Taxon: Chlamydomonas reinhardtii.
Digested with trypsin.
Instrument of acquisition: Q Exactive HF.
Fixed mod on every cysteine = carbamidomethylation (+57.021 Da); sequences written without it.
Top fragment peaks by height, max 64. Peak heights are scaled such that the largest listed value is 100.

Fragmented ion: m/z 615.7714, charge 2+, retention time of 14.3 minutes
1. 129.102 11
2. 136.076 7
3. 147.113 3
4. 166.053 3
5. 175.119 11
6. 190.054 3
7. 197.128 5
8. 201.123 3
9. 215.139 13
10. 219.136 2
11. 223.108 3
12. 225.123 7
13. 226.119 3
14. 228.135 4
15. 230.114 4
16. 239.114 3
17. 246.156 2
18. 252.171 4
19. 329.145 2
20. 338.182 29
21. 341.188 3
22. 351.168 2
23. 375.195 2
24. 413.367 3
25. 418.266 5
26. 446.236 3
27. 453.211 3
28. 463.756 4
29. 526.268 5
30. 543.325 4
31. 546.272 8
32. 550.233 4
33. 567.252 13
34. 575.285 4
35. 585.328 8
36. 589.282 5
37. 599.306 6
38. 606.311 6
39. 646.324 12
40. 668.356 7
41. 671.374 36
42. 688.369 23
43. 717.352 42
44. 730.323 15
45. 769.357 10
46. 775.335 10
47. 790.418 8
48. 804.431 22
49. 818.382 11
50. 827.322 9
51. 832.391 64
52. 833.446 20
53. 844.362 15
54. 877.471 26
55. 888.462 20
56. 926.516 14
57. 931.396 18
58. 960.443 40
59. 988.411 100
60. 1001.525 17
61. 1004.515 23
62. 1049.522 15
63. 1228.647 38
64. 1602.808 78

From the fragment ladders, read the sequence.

With a charge of 2+, the precursor at m/z 615.7714 amounts to 1229.528 Da as a neutral molecule.

y series read C-terminus first; origin at water plus a proton (19.018):
y1 175.119: +156.101 = R
y2 338.182: +163.063 = Y
y3 453.211: +115.029 = D
y4 567.252: +114.041 = N
y5 730.323: +163.071 = Y
y6 844.362: +114.039 = N
y7 931.396: +87.034 = S
y8 988.411: +57.015 = G
Gap from the last y ion to MH+: 242.12 = a gap that could be E + L/I, or K + N

These steps get as far as <gap 242.12>GSNYNDYR, leaving the gaps open.

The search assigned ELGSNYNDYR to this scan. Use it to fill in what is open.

EL weighs 242.127, for the gap of 242.12.
Calculated mass 1229.531 Da; observed 1229.528 Da.

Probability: 99%
Interpreted peaks: 136.076 immonium Y, 175.119 y1, 215.139 a2, 225.123 b2-18, 338.182 y2, 453.211 y3, 550.233 y4-17, 567.252 y4, 730.323 y5, 827.322 y6-17, 844.362 y6, 931.396 y7, 988.411 y8